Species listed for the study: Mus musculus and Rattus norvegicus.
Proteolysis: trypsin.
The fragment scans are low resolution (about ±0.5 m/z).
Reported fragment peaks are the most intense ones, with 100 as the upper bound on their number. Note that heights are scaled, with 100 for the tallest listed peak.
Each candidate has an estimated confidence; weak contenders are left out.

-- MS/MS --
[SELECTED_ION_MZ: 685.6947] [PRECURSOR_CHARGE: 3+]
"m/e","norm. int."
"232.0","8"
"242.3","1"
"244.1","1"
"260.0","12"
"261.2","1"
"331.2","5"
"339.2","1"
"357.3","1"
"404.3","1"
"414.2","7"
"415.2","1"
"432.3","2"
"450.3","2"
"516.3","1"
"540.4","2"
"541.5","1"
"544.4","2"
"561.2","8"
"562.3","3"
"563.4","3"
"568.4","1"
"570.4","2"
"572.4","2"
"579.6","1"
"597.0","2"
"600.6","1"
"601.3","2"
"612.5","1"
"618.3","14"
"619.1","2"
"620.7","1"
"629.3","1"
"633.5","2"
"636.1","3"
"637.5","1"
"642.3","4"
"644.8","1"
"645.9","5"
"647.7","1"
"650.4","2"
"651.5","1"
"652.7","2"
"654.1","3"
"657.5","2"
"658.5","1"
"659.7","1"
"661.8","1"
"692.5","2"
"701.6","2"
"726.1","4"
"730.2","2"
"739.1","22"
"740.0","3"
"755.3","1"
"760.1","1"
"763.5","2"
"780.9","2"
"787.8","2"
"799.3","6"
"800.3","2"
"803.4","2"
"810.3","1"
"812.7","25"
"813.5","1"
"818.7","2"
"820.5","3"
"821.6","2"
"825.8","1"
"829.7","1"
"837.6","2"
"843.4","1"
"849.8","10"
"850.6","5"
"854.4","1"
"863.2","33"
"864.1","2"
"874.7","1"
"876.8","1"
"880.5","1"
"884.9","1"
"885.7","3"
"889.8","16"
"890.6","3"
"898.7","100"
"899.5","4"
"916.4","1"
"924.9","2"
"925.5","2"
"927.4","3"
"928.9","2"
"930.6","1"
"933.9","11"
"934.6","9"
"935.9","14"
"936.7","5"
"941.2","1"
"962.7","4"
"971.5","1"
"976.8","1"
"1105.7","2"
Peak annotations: y(4) (563.4) | y(6) +QE (820.5) | y(11)++ (654.1) | y(13)++ +IG (739.1) | y(14)++ +F (812.7) | y(15)++ +T (863.2) | y(16)++ +A (898.7) | y(17)++ +A (933.9) | b(2) +[Carbamidomethyl]-MA (260.0) | b(3) +A (331.2) | b(12)++ (618.3) | b(4)-H2O (414.2) | b(5)-H2O (561.2) | a(2) (232.0) | y(16)-H2O++ or y(16)-NH3++ (889.8) | b(4)-H2O isotope (415.2) | b(5)-H2O isotope (562.3) | y(6) isotope (821.6)
Top hit: [Carbamidomethyl]-MAATFIGNSTAIQELFKR, 0.45 or M[Carbamidomethyl]AATFIGNSTAIQELFKR, 0.20
The peaks do not settle the modification site.